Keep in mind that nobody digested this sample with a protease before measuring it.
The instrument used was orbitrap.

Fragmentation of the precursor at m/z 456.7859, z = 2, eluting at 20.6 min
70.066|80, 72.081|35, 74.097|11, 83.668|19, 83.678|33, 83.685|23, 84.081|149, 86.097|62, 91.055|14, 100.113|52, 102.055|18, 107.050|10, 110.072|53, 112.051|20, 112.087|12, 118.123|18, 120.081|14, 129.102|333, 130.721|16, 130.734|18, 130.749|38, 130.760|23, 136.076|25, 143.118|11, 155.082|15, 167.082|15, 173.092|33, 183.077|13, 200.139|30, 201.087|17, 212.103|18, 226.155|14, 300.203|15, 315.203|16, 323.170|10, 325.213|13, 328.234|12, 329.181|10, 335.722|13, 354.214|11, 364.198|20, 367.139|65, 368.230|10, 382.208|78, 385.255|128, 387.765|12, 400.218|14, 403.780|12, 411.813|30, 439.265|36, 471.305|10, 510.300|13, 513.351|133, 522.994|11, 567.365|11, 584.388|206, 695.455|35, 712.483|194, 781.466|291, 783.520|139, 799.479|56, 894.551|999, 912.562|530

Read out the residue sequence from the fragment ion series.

The precursor ion (m/z 456.7859, charge 2+) has a neutral mass of 911.557 Da.

y ladder from the C-terminus, baseline water + proton = 19.018:
y(n) 385.255: +366.237 = a gap, left open
y(n) 513.351: +128.096 = K
y(n) 584.388: +71.037 = A
y(n) 712.483: +128.095 = K
y(n) 783.520: +71.037 = A
Beyond the last y ion, up to the whole peptide (MH+): 129.04 = E

b fragments, read from the N-terminus, starting with one proton (1.007):
b2 201.087: +200.080 = a mass that would fit A + E, or C + P
b3 329.181: +128.094 = K
b4 400.218: +71.037 = A
b(n) 781.466: +381.248 = a gap, left open
Taking water and the last b ion from MH+ leaves 113.09 = L/I

Joining the ladders at b 781.466 and y 385.255: 253.15 = a mass that would fit P + R

Sequence with mass gaps: EAKAK<253.15>L. Read L as L or I.

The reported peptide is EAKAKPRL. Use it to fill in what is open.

PR accounts for the 253.15 gap (calc. 253.154).
Its calculated mass is 911.555 Da, and the precursor gives 911.557.

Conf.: secure, 99%
Fragment matches:
70.066	immonium P
84.081	immonium K-NH3
86.097	immonium L/I
102.055	a1
112.087	immonium R-NH3
173.092	a2
183.077	b2-H2O
201.087	b2
328.234	int(KAK)
329.181	b3
368.230	y3-NH3
382.208	b4-H2O
385.255	y3
400.218	b4
510.300	b5-H2O
513.351	y4
567.365	y5-NH3
584.388	y5
695.455	y6-NH3
712.483	y6
781.466	b7
783.520	y7
912.562	p